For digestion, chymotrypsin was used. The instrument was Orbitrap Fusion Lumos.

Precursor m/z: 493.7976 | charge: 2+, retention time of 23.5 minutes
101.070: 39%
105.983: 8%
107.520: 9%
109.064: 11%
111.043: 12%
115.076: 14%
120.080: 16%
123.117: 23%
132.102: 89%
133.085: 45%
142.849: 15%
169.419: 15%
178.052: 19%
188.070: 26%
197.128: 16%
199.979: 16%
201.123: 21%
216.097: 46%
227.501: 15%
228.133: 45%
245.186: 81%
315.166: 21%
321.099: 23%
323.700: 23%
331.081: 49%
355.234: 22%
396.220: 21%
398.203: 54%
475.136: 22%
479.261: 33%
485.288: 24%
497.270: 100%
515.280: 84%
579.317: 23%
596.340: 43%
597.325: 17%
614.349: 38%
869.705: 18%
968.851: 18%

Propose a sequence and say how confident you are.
{"TNVTVVQLL": 0.99}

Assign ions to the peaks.
y1	132.102
y2	245.186
b2	216.097
b3	315.166
b5	515.280
b6	614.349
y3-H2O	355.234
b4-H2O	398.203
b5-H2O	497.270
b6-H2O	596.340
b6-NH3	597.325
p-NH3(2+)	485.288
int VT	201.123
int VQ	228.133
Imm-Q	101.070

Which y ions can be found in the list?
y1 and y2.